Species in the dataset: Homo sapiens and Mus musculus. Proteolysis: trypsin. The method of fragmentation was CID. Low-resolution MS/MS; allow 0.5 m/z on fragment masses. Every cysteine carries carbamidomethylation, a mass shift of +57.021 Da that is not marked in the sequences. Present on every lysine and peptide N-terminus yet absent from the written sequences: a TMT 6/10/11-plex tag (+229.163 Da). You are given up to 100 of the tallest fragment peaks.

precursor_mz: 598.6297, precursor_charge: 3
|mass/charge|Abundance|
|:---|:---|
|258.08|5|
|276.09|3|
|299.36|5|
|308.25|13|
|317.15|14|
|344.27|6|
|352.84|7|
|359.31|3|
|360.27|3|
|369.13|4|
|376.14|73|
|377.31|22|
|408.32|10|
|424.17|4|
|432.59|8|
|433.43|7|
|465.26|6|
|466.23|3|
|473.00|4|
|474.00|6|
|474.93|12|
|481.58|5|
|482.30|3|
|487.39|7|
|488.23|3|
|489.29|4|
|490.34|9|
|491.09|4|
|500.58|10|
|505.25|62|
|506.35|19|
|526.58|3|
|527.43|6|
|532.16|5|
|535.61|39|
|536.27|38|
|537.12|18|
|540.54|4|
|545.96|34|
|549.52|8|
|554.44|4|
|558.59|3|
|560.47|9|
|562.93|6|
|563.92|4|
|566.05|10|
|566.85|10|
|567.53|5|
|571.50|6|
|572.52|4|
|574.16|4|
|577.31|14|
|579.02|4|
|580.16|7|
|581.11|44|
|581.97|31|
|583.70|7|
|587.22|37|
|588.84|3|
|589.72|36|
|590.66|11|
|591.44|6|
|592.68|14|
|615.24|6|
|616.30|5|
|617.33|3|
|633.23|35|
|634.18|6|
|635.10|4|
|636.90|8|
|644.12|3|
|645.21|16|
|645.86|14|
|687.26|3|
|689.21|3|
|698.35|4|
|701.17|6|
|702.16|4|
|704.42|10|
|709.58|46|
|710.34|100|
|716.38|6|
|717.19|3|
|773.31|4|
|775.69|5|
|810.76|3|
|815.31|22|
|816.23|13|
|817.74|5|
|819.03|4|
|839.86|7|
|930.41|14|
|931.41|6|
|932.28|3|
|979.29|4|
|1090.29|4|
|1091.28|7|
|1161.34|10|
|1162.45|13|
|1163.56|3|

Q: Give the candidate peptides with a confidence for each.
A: {"QNEDVDCAQEK": "99%"}

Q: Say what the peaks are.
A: y_3^2 = 317.15, y_1 = 376.14, y_1 isotope = 377.31, b_5^2 = 408.32, y_6^2 = 490.34, y_2 = 505.25, y_2 isotope = 506.35, b_7^2 = 545.96, b_8^2 = 581.11, prec-H2O^3 = 592.68, y_3 = 633.23, y_3 isotope = 634.18, b_9^2 = 645.21, y_4 = 704.42, b_10^2 = 709.58, b_4 = 716.38, b_4 isotope = 717.19, b_5 = 815.31, b_5 isotope = 816.23, b_6 = 930.41, b_6 isotope = 931.41, y_6 = 979.29, b_7 = 1090.29, b_8 = 1161.34

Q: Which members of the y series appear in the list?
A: y1, y2, y3, y4 and y6.

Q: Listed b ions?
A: b4, b5, b6, b7, b8, b9 and b10.

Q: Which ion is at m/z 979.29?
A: The peak at m/z 979.29 comes from y_6, that is, the last 6 residues (DCAQEK), charge 1+.

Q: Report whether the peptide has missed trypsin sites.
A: None present.